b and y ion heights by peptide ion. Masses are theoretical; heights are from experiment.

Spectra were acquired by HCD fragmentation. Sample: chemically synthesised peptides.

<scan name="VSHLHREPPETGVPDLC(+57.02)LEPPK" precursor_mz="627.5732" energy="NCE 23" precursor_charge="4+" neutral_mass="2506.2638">
<mz>147.113 244.166 341.218 372.191 470.261 534.773 583.345 588.972 670.839 720.373 743.376 826.413 856.460 859.453 882.955 962.970 971.487 1068.539</mz>
<int>29 29 353 59 88 852 206 29 646 999 235 382 59 29 206 88 59 206</int>
<annotation>"y1" "y2" "y3" "y6^2+" "y4" "y9^2+" "y5" "b16^3+" "b12^2+" "b13^2+" "y6" "b15^2+" "y7" "b7" "b16^2+" "b17^2+" "y8" "y9"</annotation>
</scan>

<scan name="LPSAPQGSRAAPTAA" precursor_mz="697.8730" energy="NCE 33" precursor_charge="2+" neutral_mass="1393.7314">
<mz>161.092 211.144 262.140 298.176 359.193 369.213 430.230 513.770 518.780 549.289 594.325 617.831 641.331 653.349 657.368 744.400 801.421 929.480 965.516 1026.533 1036.553 1097.570 1184.602 1281.655</mz>
<int>50 160 10 180 190 190 20 300 30 40 10 30 240 30 10 20 140 90 10 999 80 120 300 50</int>
<annotation>"y2" "b2" "y3" "b3" "y4" "b4" "y5" "y11^2+" "b11^2+" "y12^2+" "b6" "b13^2+" "y14^2+" "b14^2+" "y7" "y8" "y9" "y10" "b10" "y11" "b11" "y12" "y13" "y14"</annotation>
</scan>

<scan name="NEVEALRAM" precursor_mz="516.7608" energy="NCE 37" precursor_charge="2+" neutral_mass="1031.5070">
<mz>150.058 221.095 244.093 343.161 377.197 472.204 490.281 561.318 690.360 789.429 918.471</mz>
<int>50 30 490 120 130 10 180 529 999 839 60</int>
<annotation>"y1" "y2" "b2" "b3" "y3" "b4" "y4" "y5" "y6" "y7" "y8"</annotation>
</scan>

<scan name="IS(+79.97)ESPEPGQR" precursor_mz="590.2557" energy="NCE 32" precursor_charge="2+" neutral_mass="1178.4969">
<mz>175.119 281.090 342.177 360.199 385.693 457.252 497.164 586.294 683.347 770.379 899.422 1066.420</mz>
<int>70 50 310 30 90 929 10 90 999 470 130 60</int>
<annotation>"y1" "b2" "y6^2+" "y3" "y7^2+" "y4" "b4" "y5" "y6" "y7" "y8" "y9"</annotation>
</scan>

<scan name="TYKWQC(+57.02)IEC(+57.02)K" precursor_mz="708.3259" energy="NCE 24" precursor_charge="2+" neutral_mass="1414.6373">
<mz>147.113 265.118 307.143 393.213 436.186 549.270 576.270 579.293 635.273 657.802 707.351 709.301 837.359 867.382 980.466 1023.439 1109.508 1151.534 1269.539</mz>
<int>70 140 350 140 130 50 999 180 20 150 90 350 310 50 70 859 150 230 40</int>
<annotation>"y1" "b2" "y2" "b3" "y3" "y4" "y8^2+" "b4" "b9^2+" "y9^2+" "b5" "y5" "y6" "b6" "b7" "y7" "b8" "y8" "b9"</annotation>
</scan>

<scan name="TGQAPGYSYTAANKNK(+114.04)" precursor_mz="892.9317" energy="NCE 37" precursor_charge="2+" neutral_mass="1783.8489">
<mz>159.076 261.156 287.135 358.172 375.199 503.294 617.337 688.374 759.411 860.458 925.405 1023.522 1110.554 1168.527 1330.639 1410.665 1427.691</mz>
<int>290 240 999 370 290 290 310 300 220 240 60 140 160 60 110 150 260</int>
<annotation>"b2" "y1" "b3" "b4" "y2" "y3" "y4" "y5" "y6" "y7" "b9" "y8" "y9" "b12" "y11" "b14" "y12"</annotation>
</scan>

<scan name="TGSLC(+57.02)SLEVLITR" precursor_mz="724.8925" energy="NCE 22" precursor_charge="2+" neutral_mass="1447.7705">
<mz>159.076 175.119 246.108 276.167 359.193 389.251 502.335 519.223 545.800 601.403 602.342 606.255 645.858 674.369 719.339 730.446 843.530 848.382 930.562 947.450 1060.534 1090.593 1173.618 1203.677 1274.666 1290.709</mz>
<int>60 110 320 519 280 539 549 280 160 390 260 80 200 70 170 679 360 140 929 230 210 999 130 110 30 30</int>
<annotation>"b2" "y1" "b3" "y2" "b4" "y3" "y4" "b5" "y9^2+" "y5" "y10^2+" "b6" "y11^2+" "y12^2+" "b7" "y6" "y7" "b8" "y8" "b9" "b10" "y9" "b11" "y10" "b12" "y11"</annotation>
</scan>

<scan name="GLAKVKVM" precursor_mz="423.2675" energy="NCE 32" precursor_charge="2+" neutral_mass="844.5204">
<mz>150.058 171.113 242.150 249.127 299.208 302.696 338.215 348.742 370.245 377.222 394.757 469.313 476.290 597.408 604.385 675.422 696.477</mz>
<int>999 749 130 280 240 130 410 240 200 500 130 719 380 190 350 569 190</int>
<annotation>"y1" "b2" "b3" "y2" "b6^2+" "y5^2+" "y6^2+" "b7^2+" "b4" "y3" "y7^2+" "b5" "y4" "b6" "y5" "y6" "b7"</annotation>
</scan>

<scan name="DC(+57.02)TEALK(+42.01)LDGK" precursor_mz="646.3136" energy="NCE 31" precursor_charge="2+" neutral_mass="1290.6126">
<mz>147.113 204.134 276.065 319.161 358.221 377.113 393.740 432.245 506.155 577.192 602.351 690.276 715.435 786.472 860.382 915.515 1016.562</mz>
<int>90 310 549 390 10 100 20 519 60 90 589 40 559 869 20 589 999</int>
<annotation>"y1" "y2" "b2" "y3" "y6^2+" "b3" "y7^2+" "y4" "b4" "b5" "y5" "b6" "y6" "y7" "b7" "y8" "y9"</annotation>
</scan>